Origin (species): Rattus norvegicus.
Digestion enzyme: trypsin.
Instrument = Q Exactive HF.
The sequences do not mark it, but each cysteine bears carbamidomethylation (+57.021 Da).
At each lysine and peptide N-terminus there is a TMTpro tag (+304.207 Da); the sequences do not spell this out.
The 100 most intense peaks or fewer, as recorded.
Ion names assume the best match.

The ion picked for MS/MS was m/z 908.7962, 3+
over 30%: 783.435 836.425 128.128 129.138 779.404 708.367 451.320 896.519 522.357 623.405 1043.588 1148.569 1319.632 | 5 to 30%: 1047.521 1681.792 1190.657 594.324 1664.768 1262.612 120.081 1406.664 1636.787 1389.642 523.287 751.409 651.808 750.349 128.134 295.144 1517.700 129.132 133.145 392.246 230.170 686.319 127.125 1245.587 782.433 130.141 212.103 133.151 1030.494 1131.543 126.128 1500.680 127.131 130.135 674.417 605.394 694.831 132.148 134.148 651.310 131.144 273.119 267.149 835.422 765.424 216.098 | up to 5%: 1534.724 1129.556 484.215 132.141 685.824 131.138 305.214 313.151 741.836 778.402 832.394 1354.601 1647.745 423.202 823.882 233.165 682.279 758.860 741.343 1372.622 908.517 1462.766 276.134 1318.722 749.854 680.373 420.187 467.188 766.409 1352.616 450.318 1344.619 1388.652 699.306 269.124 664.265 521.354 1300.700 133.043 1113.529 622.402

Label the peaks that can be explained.
451.32 -> y1+ +K, 522.36 -> y2+ +A, 623.41 -> y3+ +T, 783.44 -> y4+ +C, 896.52 -> y5+ +I, 1043.59 -> y6+ +F, 1190.66 -> y7+ +F, 1318.72 -> y8+ +Q, 1462.77 -> y10+ +GS, 392.25 -> b1+ +S, 523.29 -> b2+ +M, 594.32 -> b3+ +A, 708.37 -> b4+ +N, 779.40 -> b5+ +A, 836.43 -> b6+ +G, 1047.52 -> b8+ +PN, 1148.57 -> b9+ +T, 1262.61 -> b10+ +N, 1319.63 -> b11+ +G, 1406.66 -> b12+ +S, 1534.72 -> b13+ +Q, 1681.79 -> b14+ +F, 605.39 -> y3-H2O+, 765.42 -> y4-H2O+, 766.41 -> y4-NH3+, 1300.70 -> y8-H2O+, 1030.49 -> b8-NH3+, 1131.54 -> b9-NH3+, 1245.59 -> b10-NH3+, 1388.65 -> b12-H2O+, 1389.64 -> b12-NH3+, 1517.70 -> b13-NH3+, 1664.77 -> b14-NH3+, 680.37 -> a4+, 751.41 -> a5+, 212.10 -> internal PN, 216.10 -> internal NT, 267.15 -> internal FF-CO, 269.12 -> internal GPN, 273.12 -> internal TNG, 276.13 -> internal QF, 295.14 -> internal FF, 313.15 -> internal PNT, 420.19 -> internal GSQF, 423.20 -> internal QFF, 484.22 -> internal PNTNG, 120.08 -> imm(F), 133.04 -> imm(C(cam)), 305.21 -> intact tag, 126.13 -> reporter, 127.13 -> reporter, 127.13 -> reporter, 128.13 -> reporter, 128.13 -> reporter, 129.13 -> reporter, 129.14 -> reporter, 130.14 -> reporter, 130.14 -> reporter, 131.14 -> reporter, 131.14 -> reporter, 132.14 -> reporter, 132.15 -> reporter, 133.15 -> reporter, 133.15 -> reporter, 134.15 -> reporter

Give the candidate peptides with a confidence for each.
SMANAGPNTNGSQFFICTAK (prob. 0.99)

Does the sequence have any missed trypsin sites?
There are none.